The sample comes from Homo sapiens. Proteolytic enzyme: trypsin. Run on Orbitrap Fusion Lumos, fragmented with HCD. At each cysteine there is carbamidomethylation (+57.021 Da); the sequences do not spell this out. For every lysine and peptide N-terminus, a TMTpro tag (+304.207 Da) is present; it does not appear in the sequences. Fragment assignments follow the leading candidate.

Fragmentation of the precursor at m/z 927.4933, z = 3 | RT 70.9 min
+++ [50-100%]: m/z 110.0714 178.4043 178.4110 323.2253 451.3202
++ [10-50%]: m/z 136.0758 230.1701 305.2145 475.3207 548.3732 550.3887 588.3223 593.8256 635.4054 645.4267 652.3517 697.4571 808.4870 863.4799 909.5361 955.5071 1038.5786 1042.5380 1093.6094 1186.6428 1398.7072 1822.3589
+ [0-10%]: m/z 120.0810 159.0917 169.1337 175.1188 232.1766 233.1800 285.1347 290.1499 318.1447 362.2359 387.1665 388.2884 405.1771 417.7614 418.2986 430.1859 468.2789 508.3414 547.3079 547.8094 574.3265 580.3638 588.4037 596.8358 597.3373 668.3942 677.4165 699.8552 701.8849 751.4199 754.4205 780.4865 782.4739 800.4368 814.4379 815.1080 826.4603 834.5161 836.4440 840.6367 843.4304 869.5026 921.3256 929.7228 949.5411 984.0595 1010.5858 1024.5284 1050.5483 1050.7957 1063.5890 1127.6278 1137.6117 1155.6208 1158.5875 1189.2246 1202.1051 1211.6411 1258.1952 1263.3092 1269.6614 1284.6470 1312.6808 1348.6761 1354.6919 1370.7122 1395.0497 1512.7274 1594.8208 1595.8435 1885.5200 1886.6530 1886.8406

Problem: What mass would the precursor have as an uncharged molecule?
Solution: A neutral mass of 2779.458 Da follows from (m/z − 1.00728) × 3.

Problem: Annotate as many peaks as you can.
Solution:
451.3202,y1 +K
548.3732,y2 +P
635.4054,y3 +S
782.4739,y4 +F
869.5026,y5 +S
1186.6428,y8 +PGY
593.8256,y8^2
468.2789,b1 +Y
668.3942,b3 +LS
826.4603,b5 +GT
955.5071,b6 +E
1042.5380,b7 +S
1155.6208,b8 +L
1269.6614,b9 +N
1398.7072,b10 +E
1594.8208,b12 +PV
1024.5284,b7-18
1137.6117,b8-18
1127.6278,a8
1370.7122,a10
318.1447,int(PGY)
405.1771,int(PGYS)
120.0810,imm. F
136.0758,imm. Y
305.2145,cleaved tag

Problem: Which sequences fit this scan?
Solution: {"YLSGTESLNEPVPGYSFSPK": "near certain, 99%"}

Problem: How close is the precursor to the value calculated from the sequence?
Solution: Using the theoretical m/z of 927.4928, one obtains an error of +0.5 ppm.

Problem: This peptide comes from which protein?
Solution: CWF19-like protein 1 (CWF19L1, Q69YN2), residues 112 to 131.

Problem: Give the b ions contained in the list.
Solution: b1, b3, b5, b6, b7, b8, b9, b10 and b12.

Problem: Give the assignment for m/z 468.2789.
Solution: m/z 468.2789: b1, the first residue (Y), charge 1+.